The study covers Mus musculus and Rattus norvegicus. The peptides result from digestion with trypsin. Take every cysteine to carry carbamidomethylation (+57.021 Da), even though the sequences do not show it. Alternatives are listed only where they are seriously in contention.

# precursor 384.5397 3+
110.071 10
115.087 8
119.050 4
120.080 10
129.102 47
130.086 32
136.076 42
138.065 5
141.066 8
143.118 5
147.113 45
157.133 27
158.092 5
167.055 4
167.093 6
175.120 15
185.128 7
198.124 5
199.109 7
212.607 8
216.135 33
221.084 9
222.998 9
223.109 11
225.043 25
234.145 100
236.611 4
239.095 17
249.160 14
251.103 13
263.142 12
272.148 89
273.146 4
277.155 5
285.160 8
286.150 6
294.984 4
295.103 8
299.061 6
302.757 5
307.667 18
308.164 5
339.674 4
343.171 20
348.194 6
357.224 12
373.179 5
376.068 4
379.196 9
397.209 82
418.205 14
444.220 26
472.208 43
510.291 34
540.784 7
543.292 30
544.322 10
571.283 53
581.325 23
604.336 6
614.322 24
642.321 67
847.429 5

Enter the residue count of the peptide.
10 residues.

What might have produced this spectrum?
ADREVAIYSK
P(correct): 99%

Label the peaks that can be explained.
129.10 y1-H2O | 130.09 y1-NH3 | 136.08 imm. Y | 147.11 y1 | 157.13 AI-CO internal | 185.13 AI internal | 199.11 y3++ | 216.14 y2-H2O | 223.11 YS-CO internal | 234.15 y2 | 236.61 b4++ | 249.16 IY-CO internal | 251.10 YS internal | 277.16 IY internal | 286.15 b5++ | 343.17 b3 | 348.19 AIY internal | 379.20 y3-H2O | 397.21 y3 | 444.22 a4 | 472.21 b4 | 510.29 y4 | 540.78 y9++ | 543.29 a5 | 571.28 b5 | 581.33 y5 | 614.32 a6 | 642.32 b6